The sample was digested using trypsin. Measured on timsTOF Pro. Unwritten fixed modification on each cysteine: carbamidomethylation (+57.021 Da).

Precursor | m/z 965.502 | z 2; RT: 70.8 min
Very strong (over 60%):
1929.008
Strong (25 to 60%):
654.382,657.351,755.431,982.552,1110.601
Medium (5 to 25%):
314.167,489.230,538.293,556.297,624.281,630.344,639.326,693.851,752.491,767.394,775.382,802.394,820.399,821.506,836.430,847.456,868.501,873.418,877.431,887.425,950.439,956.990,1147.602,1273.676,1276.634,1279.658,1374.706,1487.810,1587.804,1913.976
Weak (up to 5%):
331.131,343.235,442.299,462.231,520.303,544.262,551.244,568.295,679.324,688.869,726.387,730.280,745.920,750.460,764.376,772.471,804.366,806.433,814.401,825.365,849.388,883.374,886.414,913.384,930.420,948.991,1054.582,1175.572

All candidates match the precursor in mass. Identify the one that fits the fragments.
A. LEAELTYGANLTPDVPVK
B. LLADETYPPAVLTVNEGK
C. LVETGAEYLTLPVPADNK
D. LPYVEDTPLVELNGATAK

A: LEAELTYGANLTPDVPVK. b and y ions that find a matching peak: 18 for A, 0 for B, 1 for C and 0 for D.

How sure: almost certain
Peaks accounted for: b3 at 314.167; y3 at 343.235; y4 at 442.299; b5-H2O at 538.293; b5 at 556.297; b6-H2O at 639.326; y6 at 654.382; b6 at 657.351; y7 at 755.431; b7-H2O at 802.394; b7 at 820.399; y8 at 868.501; b8 at 877.431; prec-NH3++ at 956.990; y9 at 982.552; y11 at 1110.601; a11 at 1147.602; b11 at 1175.572; y12 at 1273.676; b12 at 1276.634; y13 at 1374.706; y14 at 1487.810; b15 at 1587.804